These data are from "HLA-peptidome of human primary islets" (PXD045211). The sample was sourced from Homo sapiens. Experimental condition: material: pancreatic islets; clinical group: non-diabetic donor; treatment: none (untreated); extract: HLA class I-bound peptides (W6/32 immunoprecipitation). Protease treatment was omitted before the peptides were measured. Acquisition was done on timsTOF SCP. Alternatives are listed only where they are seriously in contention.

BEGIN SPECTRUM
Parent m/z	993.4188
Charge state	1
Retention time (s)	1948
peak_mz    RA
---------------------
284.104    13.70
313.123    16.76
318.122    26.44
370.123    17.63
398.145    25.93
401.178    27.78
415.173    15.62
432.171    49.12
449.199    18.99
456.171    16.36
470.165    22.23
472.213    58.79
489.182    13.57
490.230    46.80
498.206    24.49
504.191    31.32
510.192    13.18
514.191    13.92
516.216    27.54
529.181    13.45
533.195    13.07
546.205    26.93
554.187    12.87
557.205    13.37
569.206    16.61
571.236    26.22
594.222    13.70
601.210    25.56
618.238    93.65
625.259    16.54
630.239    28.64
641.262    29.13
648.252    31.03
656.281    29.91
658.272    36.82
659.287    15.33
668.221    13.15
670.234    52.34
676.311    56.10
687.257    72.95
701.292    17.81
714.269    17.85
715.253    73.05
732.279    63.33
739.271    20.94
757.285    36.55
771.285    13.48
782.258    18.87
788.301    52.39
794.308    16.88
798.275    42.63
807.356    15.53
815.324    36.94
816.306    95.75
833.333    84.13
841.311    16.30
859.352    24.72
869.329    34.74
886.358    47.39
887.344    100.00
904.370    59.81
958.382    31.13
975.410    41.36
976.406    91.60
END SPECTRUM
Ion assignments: y(5) = 490.23, y(6) = 676.31, y(7) = 807.36, b(4) = 504.19, b(5) = 618.24, b(6) = 732.28, b(7) = 833.33, b(8) = 904.37, y(5)-H2O = 472.21, y(6)-NH3 = 659.29, b(5)-NH3 = 601.21, b(6)-H2O = 714.27, b(6)-NH3 = 715.25, b(7)-H2O = 815.32, b(7)-NH3 = 816.31, b(8)-H2O = 886.36, b(8)-NH3 = 887.34, precursor-H2O = 975.41, precursor-NH3 = 976.41, int NNTA = 401.18, int WNN = 415.17, int MWN = 432.17
Top candidate: GEMWNNTAA
Match confidence: 99%
PTMs: none; Elemental formula: C41H60N12O15S; Error: +9.4 ppm; Intensity explained: 53%; Backbone bonds with an ion: 7 of 8; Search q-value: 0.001; Residues whose order the peaks leave open: G1-E2